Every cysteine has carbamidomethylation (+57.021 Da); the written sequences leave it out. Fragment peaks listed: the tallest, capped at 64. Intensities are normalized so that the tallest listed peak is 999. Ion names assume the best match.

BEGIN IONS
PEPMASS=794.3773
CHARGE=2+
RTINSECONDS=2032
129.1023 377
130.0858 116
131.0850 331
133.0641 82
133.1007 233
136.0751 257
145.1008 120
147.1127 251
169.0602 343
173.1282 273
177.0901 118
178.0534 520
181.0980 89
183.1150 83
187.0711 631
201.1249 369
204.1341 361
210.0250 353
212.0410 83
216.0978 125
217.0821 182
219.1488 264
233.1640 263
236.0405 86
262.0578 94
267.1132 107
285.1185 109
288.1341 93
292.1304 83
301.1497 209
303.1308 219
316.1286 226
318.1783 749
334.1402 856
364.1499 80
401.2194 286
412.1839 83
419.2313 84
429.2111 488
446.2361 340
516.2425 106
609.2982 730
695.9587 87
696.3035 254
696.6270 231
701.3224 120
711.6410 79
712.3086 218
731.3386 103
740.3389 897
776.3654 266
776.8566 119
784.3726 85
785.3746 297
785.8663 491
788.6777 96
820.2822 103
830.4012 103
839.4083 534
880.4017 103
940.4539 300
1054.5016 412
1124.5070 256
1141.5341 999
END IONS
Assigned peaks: 129.1023: y1-H2O, 130.0858: y1-NH3, 136.0751: Imm-Y, 147.1127: y1, 169.0602: b2-H2O, 173.1282: IS-CO internal, 187.0711: b2, 201.1249: IS internal, 204.1341: y2, 216.0978: NT internal, 285.1185: SNT-H2O internal, 292.1304: YQ internal, 301.1497: y3-NH3, 303.1308: SNT internal, 316.1286: b3-H2O, 318.1783: y3, 334.1402: b3, 429.2111: b4-H2O, 446.2361: y4, 516.2425: b5-H2O, 609.2982: y5, 731.3386: b7-H2O, 740.3389: y6, 785.3746: p-H2O++, 785.8663: p-NH3++, 830.4012: b8-H2O, 839.4083: y7, 940.4539: y8, 1054.5016: y9, 1124.5070: b10-H2O, 1141.5341: y10
Sequences that fit:
1) EGFISNTVMYQNGK 0.99
Theoretical neutral mass: 1586.7399 Da | Precursor mass error: +0.1 ppm | Share of listed intensity explained: 68% | Protein: ATP synthase F(1) complex subunit epsilon, mitochondrial (atp5f1e, Q75JK6) | Position in protein: 40-53 | Taxon: Dictyostelium discoideum | Order taken from the database: E1-G2

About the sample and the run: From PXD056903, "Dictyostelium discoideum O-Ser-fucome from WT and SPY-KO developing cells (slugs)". Sample from Dictyostelium discoideum. Conditions of this sample: strain: AX3; genotype: wild type; treatment: immunoprecipitation with anti-O-Ser-fucose antibody; extract: anti-FOS immunoprecipitate. Digestion: trypsin. Mass spectrometer Q Exactive Plus, fragmentation HCD.